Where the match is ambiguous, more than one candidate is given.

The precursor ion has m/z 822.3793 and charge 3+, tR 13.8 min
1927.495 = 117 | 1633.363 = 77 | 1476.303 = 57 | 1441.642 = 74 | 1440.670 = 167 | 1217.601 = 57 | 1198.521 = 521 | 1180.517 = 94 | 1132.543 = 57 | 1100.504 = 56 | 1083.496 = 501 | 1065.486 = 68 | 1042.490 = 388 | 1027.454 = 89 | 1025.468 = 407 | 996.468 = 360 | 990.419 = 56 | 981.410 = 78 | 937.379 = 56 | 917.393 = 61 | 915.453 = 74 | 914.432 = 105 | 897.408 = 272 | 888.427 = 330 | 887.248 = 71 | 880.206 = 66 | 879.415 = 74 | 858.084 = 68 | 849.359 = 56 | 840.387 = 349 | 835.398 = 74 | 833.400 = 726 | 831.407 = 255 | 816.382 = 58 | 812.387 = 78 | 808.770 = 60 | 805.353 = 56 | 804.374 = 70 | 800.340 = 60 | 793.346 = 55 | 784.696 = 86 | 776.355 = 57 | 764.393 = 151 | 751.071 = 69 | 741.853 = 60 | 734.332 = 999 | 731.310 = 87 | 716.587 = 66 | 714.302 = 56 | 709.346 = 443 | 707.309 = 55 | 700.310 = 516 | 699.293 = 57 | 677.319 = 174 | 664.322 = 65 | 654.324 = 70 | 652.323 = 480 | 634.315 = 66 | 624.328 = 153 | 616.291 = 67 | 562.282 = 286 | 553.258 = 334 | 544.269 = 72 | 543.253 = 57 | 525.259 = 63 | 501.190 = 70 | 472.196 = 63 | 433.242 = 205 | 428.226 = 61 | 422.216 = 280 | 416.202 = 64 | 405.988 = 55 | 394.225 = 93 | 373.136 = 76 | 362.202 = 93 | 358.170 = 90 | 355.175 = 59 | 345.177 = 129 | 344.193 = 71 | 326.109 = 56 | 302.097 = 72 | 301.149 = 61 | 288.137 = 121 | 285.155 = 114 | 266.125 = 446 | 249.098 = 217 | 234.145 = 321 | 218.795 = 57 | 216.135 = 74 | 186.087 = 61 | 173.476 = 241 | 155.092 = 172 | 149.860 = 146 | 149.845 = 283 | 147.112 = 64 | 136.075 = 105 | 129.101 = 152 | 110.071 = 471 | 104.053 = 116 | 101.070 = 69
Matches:
1) HQGVMVGMGQK[GG]DSYVGDEAQSK | 0.99
Modified residues: a diglycine remnant of ubiquitin on K11
Bond coverage: 18 of 21
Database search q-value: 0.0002
Stretches of unproven order: H1-Q2, G3-V4, G16-D17
Annotation: 147.112 [y1] | 234.145 [y2] | 362.202 [y3] | 433.242 [y4] | 562.282 [y5] | 734.332 [y7] | 833.400 [y8] | 996.468 [y9] | 1083.496 [y10] | 1198.521 [y11] | 1440.670 [y12] | 1100.504 [y20++] | 266.125 [b2] | 422.216 [b4] | 553.258 [b5] | 652.323 [b6] | 709.346 [b7] | 355.175 [b7++] | 840.387 [b8] | 897.408 [b9] | 1025.468 [b10] | 129.101 [y1-H2O] | 216.135 [y2-H2O] | 344.193 [y3-H2O] | 345.177 [y3-NH3] | 544.269 [y5-H2O] | 1065.486 [y10-H2O] | 1180.517 [y11-H2O] | 776.355 [y13-NH3++] | 804.374 [y14-H2O++] | 249.098 [b2-NH3] | 525.259 [a5] | 624.328 [a6] | 812.387 [a8] | 816.382 [prec-H2O+++] | 186.087 [int QG] | 285.155 [int QGV] | 288.137 [int GVM] | 302.097 [int GDE] | 358.170 [int K[GG]D] | 373.136 [int GDEA] | 428.226 [int GQK[GG]] | 543.253 [int GQK[GG]D] | 101.070 [immonium Q] | 104.053 [immonium M] | 110.071 [immonium H] | 136.075 [immonium Y]

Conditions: Sample source (organism): Mus musculus. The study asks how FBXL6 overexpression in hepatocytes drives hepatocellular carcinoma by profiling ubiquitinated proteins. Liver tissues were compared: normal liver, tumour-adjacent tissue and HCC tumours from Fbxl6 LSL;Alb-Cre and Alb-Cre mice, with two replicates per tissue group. Sample details: material: liver tissue; health: tumour-adjacent tissue. The sample was digested using trypsin. The spectra come from Orbitrap Fusion, and fragmentation was by HCD.